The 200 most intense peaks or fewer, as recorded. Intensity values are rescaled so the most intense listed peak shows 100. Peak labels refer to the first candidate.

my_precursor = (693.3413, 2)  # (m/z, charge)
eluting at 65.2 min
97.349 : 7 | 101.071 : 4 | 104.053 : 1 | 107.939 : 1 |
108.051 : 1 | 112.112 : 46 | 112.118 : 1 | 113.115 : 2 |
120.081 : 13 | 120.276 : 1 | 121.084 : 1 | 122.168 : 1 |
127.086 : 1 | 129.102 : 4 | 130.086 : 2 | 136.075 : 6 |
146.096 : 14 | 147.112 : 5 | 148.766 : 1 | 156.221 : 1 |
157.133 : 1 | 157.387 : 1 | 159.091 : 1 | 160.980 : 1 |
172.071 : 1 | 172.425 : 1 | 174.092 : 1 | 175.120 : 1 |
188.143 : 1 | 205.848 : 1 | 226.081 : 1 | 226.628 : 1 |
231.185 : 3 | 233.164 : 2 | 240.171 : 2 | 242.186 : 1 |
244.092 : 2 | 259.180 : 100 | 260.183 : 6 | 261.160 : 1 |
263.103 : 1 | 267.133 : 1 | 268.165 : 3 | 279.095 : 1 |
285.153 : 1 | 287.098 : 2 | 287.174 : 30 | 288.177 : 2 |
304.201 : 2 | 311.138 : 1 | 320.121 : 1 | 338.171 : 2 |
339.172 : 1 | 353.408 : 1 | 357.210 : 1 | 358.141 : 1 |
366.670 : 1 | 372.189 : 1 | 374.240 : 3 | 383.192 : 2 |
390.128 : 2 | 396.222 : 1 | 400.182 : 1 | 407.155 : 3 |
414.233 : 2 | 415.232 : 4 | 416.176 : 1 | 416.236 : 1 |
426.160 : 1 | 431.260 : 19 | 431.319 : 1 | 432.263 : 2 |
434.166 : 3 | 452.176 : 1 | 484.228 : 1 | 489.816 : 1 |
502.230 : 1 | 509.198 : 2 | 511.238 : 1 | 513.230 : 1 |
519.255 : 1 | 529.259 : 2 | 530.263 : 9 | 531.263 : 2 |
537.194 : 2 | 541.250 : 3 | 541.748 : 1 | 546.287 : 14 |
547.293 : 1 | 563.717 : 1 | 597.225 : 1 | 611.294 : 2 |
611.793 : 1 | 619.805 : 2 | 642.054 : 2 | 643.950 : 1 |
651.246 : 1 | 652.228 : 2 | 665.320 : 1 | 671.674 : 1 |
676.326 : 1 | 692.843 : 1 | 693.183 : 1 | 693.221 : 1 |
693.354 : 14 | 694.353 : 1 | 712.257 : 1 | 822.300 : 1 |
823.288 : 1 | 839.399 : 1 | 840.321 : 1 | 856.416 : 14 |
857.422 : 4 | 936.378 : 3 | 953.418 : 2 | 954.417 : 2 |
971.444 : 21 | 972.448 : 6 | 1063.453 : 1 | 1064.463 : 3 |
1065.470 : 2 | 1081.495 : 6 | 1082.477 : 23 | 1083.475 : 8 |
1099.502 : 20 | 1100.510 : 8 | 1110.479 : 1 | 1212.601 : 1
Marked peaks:
- 147.112: y1 +K
- 374.240: y3 +NL
- 431.260: y4 +G
- 546.287: y5 +D
- 856.416: y7 +YF
- 971.444: y8 +D
- 1099.502: y9 +Q
- 174.092: b1 +[Delta:H(2)C(2)]-F
- 287.174: b2 +L
- 415.232: b3 +Q
- 530.263: b4 +D
- 129.102: y1-H2O
- 130.086: y1-NH3
- 242.186: y2-H2O
- 357.210: y3-NH3
- 414.233: y4-NH3
- 529.259: y5-NH3
- 676.326: y6-NH3
- 338.171: y6-H2O^2+
- 839.399: y7-NH3
- 954.417: y8-NH3
- 1081.495: y9-H2O
- 1082.477: y9-NH3
- 541.250: y9-H2O^2+
- 513.230: b4-NH3
- 146.096: a1
- 259.180: a2
- 172.071: GN internal
- 244.092: QD internal
- 263.103: FD internal
- 279.095: DY internal
- 285.153: GNL internal
- 287.098: DGN internal
- 311.138: YF internal
- 320.121: FDG internal
- 400.182: DGNL internal
- 407.155: QDY internal
- 434.166: FDGN internal
- 101.071: immonium Q
- 120.081: immonium F
- 136.075: immonium Y
- 121.084: immonium F isotope
- 260.183: a2 isotope
- 288.177: b2 isotope
- 416.236: b3 isotope
- 432.263: y4 isotope
- 531.263: b4 isotope
- 541.748: y9-H2O^2+ isotope
- 547.293: y5 isotope
- 857.422: y7 isotope
- 972.448: y8 isotope
- 1083.475: y9-NH3 isotope
- 1100.510: y9 isotope
Sequences that fit:
  [Delta:H(2)C(2)]-FLQDYFDGNLK (0.80)

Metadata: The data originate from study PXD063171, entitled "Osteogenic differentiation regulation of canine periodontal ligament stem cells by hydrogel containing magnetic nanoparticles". This one is from Canis lupus lupus. Recorded for this sample: material: periodontal ligament stem cells. enzyme=trypsin. The spectra were recorded on Q Exactive.